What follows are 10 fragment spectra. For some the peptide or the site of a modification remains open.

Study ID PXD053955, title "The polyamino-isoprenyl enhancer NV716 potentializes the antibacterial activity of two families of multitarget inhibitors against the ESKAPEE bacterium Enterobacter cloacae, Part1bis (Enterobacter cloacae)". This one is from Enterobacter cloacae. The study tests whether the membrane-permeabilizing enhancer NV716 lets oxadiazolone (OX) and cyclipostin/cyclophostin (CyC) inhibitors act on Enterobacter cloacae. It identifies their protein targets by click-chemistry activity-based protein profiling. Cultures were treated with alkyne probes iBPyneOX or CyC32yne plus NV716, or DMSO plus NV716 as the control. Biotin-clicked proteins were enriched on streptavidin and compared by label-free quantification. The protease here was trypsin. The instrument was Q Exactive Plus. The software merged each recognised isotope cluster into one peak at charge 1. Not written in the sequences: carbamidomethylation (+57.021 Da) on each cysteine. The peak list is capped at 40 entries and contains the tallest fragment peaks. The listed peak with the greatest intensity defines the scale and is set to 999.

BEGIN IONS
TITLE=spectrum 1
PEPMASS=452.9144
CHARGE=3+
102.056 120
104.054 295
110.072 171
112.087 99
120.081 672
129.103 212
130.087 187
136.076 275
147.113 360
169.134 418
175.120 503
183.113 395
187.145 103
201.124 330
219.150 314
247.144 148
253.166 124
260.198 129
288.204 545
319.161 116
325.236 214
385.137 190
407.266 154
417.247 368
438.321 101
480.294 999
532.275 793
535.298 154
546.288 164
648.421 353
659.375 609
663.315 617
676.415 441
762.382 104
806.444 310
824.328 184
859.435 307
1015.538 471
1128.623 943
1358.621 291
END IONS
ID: EVLRPVMDELR (confident)
Organism: Enterobacter cloacae
Labelled peaks: 175.120 = y1; 288.204 = y2; 417.247 = y3; 532.275 = y4; 663.315 = y5; 762.382 = y6; 859.435 = y7; 1015.538 = y8; 1128.623 = y9; 480.294 = b4-H2O; 676.415 = b6-H2O; 102.056 = a1; 201.124 = a2; 104.054 = imm. M; 112.087 = imm. R-NH3

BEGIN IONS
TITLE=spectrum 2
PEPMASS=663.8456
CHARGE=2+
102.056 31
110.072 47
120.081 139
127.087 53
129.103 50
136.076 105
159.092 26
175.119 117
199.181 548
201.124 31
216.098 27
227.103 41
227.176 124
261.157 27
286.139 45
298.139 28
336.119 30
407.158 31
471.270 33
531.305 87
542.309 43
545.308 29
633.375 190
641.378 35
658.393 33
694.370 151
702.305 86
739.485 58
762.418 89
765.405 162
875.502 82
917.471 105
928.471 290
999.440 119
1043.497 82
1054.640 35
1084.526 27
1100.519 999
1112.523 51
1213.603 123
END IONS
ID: IIGDYAYGWLR (confident)
Organism: Enterobacter cloacae
Labelled peaks: 175.119 = y1; 531.305 = y4; 694.370 = y5; 765.405 = y6; 928.471 = y7; 1043.497 = y8; 1100.519 = y9; 1213.603 = y10; 227.176 = b2; 199.181 = a2; 286.139 = internal IGD; 336.119 = internal GDY; 407.158 = internal GDYA; 136.076 = imm. Y; 159.092 = imm. W

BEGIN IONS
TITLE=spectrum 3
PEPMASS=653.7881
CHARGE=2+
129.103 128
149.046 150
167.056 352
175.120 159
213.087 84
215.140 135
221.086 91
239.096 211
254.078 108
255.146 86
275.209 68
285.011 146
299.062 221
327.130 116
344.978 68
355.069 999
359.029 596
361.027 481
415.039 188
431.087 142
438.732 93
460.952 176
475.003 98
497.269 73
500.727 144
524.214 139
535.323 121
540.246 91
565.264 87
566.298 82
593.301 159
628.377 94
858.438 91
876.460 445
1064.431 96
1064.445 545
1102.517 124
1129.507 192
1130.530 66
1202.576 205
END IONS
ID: LEPDNSSQNM(+15.99)R (possible)
Labelled peaks: 175.120 = y1; 1064.445 = y9; 524.214 = y9-NH3^2; 215.140 = a2

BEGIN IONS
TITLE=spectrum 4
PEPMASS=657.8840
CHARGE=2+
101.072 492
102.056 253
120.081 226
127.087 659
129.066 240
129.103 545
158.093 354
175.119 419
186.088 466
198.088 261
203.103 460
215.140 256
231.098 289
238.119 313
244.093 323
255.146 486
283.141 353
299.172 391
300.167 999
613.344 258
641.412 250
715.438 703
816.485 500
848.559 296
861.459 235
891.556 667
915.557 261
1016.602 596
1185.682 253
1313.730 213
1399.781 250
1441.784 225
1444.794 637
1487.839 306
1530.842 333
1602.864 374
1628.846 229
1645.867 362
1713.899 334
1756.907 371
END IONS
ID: NALTVTPGSLTLK (probable)
Organism: Enterobacter cloacae
Labelled peaks: 715.438 = y7; 816.485 = y8; 915.557 = y9; 1016.602 = y10; 186.088 = b2; 299.172 = b3; 129.103 = y1-H2O; 158.093 = a2

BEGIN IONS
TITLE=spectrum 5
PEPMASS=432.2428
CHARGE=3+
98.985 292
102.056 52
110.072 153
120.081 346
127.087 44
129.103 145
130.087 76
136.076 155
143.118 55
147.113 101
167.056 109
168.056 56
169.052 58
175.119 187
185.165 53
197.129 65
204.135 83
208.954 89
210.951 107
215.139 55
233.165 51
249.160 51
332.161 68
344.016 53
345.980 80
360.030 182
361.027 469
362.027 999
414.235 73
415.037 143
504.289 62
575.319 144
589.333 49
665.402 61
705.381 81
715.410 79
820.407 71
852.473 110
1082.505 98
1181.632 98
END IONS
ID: LSELHEQLGIR (probable)
Labelled peaks: 175.119 = y1; 715.410 = y6; 852.473 = y7; 1181.632 = y10; 102.056 = imm. E; 110.072 = imm. H

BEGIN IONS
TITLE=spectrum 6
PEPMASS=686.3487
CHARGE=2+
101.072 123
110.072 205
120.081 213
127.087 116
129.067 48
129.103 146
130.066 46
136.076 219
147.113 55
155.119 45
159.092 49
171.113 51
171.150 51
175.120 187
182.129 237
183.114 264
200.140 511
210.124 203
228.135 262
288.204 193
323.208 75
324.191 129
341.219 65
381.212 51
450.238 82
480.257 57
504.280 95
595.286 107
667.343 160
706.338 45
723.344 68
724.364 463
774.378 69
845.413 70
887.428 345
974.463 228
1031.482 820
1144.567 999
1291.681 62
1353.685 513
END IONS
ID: QVLGSYGYSEIR (confident)
Organism: Enterobacter cloacae
Labelled peaks: 175.120 = y1; 288.204 = y2; 504.280 = y4; 667.343 = y5; 724.364 = y6; 887.428 = y7; 974.463 = y8; 1031.482 = y9; 1144.567 = y10; 228.135 = b2; 341.219 = b3; 210.124 = b2-H2O; 323.208 = b3-H2O; 324.191 = b3-NH3; 381.212 = b4-NH3; 101.072 = a1; 200.140 = a2; 171.113 = internal LG; 136.076 = imm. Y

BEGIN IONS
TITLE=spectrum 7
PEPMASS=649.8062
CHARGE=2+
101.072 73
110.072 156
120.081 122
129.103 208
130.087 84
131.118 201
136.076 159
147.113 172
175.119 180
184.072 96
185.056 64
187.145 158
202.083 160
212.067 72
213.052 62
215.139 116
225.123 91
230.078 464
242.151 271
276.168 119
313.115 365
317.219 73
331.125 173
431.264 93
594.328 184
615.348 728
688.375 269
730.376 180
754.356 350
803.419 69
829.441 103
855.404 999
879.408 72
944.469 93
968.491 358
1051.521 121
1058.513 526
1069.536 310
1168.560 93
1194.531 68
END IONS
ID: NDTLTCYNGIK (confident)
Organism: Enterobacter cloacae
Labelled peaks: 147.113 = y1; 317.219 = y3; 431.264 = y4; 594.328 = y5; 754.356 = y6; 855.404 = y7; 968.491 = y8; 1069.536 = y9; 230.078 = b2; 331.125 = b3; 129.103 = y1-H2O; 130.087 = y1-NH3; 1051.521 = y9-H2O; 212.067 = b2-H2O; 213.052 = b2-NH3; 313.115 = b3-H2O; 202.083 = a2; 187.145 = internal TL-CO; 215.139 = internal TL; 136.076 = imm. Y

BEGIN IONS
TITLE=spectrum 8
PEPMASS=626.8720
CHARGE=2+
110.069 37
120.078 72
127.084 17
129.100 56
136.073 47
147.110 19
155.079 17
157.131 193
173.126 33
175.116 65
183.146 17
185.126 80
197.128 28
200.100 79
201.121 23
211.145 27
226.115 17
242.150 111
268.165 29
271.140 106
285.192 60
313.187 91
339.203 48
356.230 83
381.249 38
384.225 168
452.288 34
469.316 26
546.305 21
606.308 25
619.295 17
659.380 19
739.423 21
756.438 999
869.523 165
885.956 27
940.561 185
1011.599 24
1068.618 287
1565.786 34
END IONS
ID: AIGAALPLANSVR (confident)
Organism: Enterobacter cloacae
Labelled peaks: 546.305 = y5; 659.380 = y6; 756.438 = y7; 869.523 = y8; 940.561 = y9; 1011.599 = y10; 1068.618 = y11; 185.126 = b2; 242.150 = b3; 313.187 = b4; 384.225 = b5; 285.192 = a4; 356.230 = a5; 211.145 = internal LP

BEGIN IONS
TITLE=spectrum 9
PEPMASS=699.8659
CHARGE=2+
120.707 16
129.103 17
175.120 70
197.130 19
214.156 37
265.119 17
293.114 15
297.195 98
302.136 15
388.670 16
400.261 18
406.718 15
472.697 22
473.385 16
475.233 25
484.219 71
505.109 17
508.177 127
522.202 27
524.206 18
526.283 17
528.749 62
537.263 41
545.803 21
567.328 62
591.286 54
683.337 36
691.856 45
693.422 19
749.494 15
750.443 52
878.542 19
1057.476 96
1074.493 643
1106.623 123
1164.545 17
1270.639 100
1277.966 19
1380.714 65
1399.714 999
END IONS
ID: YEGGNKGHRPGVK (probable)
Labelled peaks: 400.261 = y4; 693.422 = y6; 750.443 = y7; 878.542 = y8; 1106.623 = y11; 293.114 = b2; 129.103 = y1-H2O; 265.119 = a2

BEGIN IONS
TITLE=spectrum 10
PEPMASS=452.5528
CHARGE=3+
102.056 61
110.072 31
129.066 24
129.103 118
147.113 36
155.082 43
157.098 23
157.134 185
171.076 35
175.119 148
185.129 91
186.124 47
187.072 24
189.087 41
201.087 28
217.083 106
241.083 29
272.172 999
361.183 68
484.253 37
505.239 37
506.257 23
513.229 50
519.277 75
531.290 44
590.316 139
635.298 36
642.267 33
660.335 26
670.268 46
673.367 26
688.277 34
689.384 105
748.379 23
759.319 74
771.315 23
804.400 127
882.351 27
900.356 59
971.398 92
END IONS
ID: LAEEEGKDPDPR (probable)
Labelled peaks: 175.119 = y1; 272.172 = y2; 484.253 = y4; 185.129 = b2; 513.229 = y9-NH3^2; 157.134 = a2; 186.124 = internal GK; 187.072 = internal EG; 201.087 = internal AE; 102.056 = imm. E